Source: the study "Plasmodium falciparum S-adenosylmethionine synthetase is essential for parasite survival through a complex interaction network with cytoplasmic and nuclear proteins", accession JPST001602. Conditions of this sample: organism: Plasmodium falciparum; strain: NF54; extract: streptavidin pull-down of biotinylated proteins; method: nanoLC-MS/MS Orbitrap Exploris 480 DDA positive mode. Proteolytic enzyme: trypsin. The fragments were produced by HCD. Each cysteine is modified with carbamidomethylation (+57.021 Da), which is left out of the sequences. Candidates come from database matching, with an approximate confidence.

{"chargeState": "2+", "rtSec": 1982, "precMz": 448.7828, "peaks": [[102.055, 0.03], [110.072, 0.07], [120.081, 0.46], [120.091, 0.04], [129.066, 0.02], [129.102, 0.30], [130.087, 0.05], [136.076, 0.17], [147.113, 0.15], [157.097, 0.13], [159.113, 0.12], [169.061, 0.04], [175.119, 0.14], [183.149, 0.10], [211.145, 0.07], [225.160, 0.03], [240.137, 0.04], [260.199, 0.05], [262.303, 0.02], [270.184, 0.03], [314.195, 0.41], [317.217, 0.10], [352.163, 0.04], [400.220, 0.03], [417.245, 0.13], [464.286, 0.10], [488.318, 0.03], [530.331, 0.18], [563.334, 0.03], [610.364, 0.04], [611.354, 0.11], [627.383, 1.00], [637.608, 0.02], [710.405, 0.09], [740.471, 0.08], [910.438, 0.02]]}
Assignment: GVIPLLER (prob. 0.99)
PTMs: none
Monoisotopic mass: 895.5491 Da
Mass error: +2.2 ppm
Intensity explained: 59%
Bonds covered: 5 of 7
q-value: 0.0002
Fragment annotation:
175.119 y1
417.245 y3
530.331 y4
627.383 y5
314.195 y5++
740.471 y6
157.097 b2
270.184 b3
400.220 y3-NH3
129.102 a2
183.149 int(IP-CO)
211.145 int(IP)
102.055 immonium E